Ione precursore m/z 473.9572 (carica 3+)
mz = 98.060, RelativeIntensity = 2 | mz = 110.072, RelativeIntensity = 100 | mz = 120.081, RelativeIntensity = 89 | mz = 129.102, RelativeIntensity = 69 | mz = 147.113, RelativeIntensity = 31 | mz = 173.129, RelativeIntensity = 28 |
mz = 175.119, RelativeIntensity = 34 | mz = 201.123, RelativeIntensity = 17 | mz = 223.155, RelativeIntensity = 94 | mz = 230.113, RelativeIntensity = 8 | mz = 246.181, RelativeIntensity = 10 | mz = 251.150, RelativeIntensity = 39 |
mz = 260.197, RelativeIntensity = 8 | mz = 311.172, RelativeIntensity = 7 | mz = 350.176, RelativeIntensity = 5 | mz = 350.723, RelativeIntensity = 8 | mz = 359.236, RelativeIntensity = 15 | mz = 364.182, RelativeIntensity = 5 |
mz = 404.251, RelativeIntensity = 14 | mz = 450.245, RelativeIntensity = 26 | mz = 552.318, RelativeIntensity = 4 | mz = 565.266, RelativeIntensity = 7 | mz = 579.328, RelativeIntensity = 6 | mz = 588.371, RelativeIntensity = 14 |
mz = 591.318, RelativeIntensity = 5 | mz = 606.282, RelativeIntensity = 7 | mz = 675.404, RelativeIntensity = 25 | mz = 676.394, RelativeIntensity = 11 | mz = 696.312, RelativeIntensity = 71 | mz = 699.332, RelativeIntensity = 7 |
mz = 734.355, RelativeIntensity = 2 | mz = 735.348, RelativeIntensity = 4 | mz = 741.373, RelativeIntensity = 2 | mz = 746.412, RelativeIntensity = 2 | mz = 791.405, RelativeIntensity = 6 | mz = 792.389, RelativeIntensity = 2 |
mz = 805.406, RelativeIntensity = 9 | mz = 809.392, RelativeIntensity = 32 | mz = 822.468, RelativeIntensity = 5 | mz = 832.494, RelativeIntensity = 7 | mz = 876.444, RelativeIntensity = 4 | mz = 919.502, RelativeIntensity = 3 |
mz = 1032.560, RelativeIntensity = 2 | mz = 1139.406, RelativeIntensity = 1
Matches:
1) KLKEVFSIAGTVK: 99%
Theoretical neutral mass: 1418.8497 Da
Share of listed intensity explained: 33%
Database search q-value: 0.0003
Protein match: Myelin expression factor 2 (Myef2, Q8C854)
Protein positions: 239-251
Organism: Mus musculus
Order taken from the database: K1-V5, I8-A9, G10-T11
Interpreted peaks: 120.081 imm(F), 129.102 y1-H2O, 147.113 y1, 230.113 internal AGT, 246.181 y2, 404.251 y4, 579.328 b11-NH3++, 588.371 y6, 675.404 y7, 822.468 y8, 832.494 b7

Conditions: In terms of species, the sample is from Mus musculus. Recorded for this sample: material: nuclear extract; extract: GFP-trap immunoprecipitate. The proteins were cleaved with trypsin. Acquisition: HCD on Q Exactive HF-X.